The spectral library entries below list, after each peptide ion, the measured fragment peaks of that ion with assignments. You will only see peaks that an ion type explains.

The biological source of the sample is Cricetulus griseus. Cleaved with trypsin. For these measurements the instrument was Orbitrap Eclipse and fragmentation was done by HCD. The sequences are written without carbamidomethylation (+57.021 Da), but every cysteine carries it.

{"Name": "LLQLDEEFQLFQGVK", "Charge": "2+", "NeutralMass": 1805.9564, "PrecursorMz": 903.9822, "peakList": [[199.180, 506, "a2+"], [227.175, 451, "b2+"], [303.203, 408, "y3+"], [355.232, 883, "b3+"], [357.178, 171, "int. QLD"], [578.331, 515, "y5+"], [691.416, 394, "y6+"], [781.892, 494, "y13-H2O++"], [819.468, 215, "y7+"], [966.533, 429, "y8+"], [1095.583, 288, "y9+"], [1224.622, 522, "y10+"], [1339.646, 999, "y11+"], [1452.737, 881, "y12+"], [1563.773, 211, "y13-NH3+"]]}
Match confidence: confident, 99%

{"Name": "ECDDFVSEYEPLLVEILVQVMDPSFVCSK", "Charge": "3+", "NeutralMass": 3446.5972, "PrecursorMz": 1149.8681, "peakList": [[243.133, 46, "int. EI"], [272.069, 44, "b2-H2O+"], [290.081, 50, "b2+"], [324.227, 79, "int. PLL"], [342.204, 103, "int. LVE"], [387.096, 63, "b3-H2O+"], [394.174, 415, "y3+"], [423.295, 48, "int. PLLV"], [455.285, 52, "int. LLVE"], [474.200, 48, "int. QVMD"], [493.243, 193, "y4+"], [502.124, 201, "b4-H2O+"], [520.133, 48, "b4+"], [552.337, 210, "int. PLLVE"], [640.306, 83, "y5+"], [649.192, 116, "b5-H2O+"], [665.422, 84, "int. PLLVEI"], [667.202, 127, "b5+"], [727.337, 43, "y6+"], [748.257, 125, "b6-H2O+"], [766.268, 260, "b6+"], [824.395, 999, "y7+"], [853.304, 49, "b7+"], [939.418, 358, "y8+"], [964.336, 53, "b8-H2O+"], [982.341, 71, "b8+"], [1070.454, 535, "y9+"], [1145.401, 102, "b9+"], [1169.525, 297, "y10+"], [1256.436, 62, "b10-H2O+"], [1274.438, 240, "b10+"], [1280.546, 122, "y11-NH3+"], [1297.587, 231, "y11+"], [1396.654, 226, "y12+"], [1484.563, 128, "b12+"], [1509.745, 89, "y13+"], [1597.675, 88, "b13+"], [1825.792, 70, "b15+"], [1826.797, 96, "b15+ 13C"]]}
Match confidence: confident, 99%